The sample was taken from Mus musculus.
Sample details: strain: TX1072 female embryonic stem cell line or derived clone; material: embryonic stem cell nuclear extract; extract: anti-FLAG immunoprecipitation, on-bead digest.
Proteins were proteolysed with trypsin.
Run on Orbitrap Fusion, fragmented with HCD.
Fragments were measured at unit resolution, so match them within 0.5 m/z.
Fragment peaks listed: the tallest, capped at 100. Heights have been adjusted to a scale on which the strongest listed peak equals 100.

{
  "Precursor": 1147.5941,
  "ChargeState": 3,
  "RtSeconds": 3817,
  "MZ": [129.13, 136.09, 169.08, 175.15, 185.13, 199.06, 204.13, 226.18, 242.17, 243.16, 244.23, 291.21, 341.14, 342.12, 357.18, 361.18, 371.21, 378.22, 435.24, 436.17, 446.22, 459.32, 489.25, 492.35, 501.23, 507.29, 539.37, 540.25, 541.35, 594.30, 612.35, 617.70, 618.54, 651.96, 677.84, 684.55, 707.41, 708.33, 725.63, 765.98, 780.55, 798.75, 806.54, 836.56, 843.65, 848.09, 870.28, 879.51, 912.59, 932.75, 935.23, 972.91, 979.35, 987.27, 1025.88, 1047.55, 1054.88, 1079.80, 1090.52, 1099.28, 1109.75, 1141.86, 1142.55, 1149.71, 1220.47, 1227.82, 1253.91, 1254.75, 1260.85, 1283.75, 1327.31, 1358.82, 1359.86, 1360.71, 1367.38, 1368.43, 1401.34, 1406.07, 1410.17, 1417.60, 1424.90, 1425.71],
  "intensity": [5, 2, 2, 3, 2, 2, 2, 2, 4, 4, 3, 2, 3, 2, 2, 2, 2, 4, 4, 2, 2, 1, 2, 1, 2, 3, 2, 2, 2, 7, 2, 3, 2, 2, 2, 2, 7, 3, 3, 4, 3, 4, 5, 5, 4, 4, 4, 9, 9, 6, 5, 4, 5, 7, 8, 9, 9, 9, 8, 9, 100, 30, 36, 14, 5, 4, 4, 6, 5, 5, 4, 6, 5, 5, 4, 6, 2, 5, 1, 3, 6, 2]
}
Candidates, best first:
  DYRPVHYFRPVVAATAENAHVLQVLSESSGK (99%)
Calculated monoisotopic mass: 3439.7637 Da; Mass error: -0.9 ppm; Backbone bonds with an ion: 13 of 30; Protein: G patch domain-containing protein 1 (Gpatch1, Q9DBM1); Organism: Mus musculus; Order not fixed by the main ion series: Y2-R3, P4-E17, N18-A19, H20-V21, L22-Q23
Fragment ions: y2 204.13, y3 291.21, y4 378.22, y5 507.29, y6 594.30, y7 707.41, y8 806.54, y10 1047.55, y12 1283.75, y30+++ 1109.75, b3 435.24, b17++ 987.27, b19++ 1079.80, b23+++ 879.51, b30+++ 1099.28, y1-H2O 129.13, p-H2O+++ 1141.86, immonium Y 136.09, y7 M+1 708.33